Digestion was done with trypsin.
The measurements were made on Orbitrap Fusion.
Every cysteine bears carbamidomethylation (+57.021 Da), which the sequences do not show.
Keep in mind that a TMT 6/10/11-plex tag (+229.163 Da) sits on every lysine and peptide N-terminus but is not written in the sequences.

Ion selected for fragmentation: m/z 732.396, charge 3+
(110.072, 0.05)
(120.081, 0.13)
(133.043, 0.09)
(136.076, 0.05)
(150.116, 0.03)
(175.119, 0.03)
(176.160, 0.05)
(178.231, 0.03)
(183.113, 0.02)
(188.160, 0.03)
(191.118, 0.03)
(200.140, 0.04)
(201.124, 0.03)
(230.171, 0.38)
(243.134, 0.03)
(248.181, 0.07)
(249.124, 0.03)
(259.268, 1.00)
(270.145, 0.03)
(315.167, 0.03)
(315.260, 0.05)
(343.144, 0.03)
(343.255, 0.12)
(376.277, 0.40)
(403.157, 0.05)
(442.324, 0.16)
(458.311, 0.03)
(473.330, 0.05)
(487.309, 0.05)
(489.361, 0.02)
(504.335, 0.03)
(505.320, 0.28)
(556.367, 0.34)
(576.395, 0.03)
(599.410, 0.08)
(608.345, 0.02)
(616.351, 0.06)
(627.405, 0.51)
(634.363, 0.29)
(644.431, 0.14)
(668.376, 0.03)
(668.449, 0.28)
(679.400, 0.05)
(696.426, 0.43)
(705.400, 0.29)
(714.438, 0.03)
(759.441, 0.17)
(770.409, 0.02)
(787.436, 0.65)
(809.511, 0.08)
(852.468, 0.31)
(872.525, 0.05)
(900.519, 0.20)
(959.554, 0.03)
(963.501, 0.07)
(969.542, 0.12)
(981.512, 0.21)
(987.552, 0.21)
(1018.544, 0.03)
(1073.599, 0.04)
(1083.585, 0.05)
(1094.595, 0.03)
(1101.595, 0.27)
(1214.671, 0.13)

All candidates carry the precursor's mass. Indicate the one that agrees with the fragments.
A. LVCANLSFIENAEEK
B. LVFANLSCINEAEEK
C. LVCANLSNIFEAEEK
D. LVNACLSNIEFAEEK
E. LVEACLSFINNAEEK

Answer: D, LVNACLSNIEFAEEK.

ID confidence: 0.99
Peak annotations:
mz,ion
376.277,y1
505.320,y2
634.363,y3
705.400,y4
852.468,y5
981.512,y6
1094.595,y7
343.255,b1
442.324,b2
556.367,b3
627.405,b4
787.436,b5
900.519,b6
987.552,b7
1101.595,b8
1214.671,b9
487.309,y2-18
616.351,y3-18
963.501,y6-18
770.409,b5-17
969.542,b7-18
1083.585,b8-18
315.260,a1
599.410,a4
759.441,a5
872.525,a6
959.554,a7
1073.599,a8
183.113,LS-18 internal
201.124,LS internal
243.134,IE internal
315.167,LSN internal
120.081,F immonium
133.043,C(cam) immonium
230.171,whole tag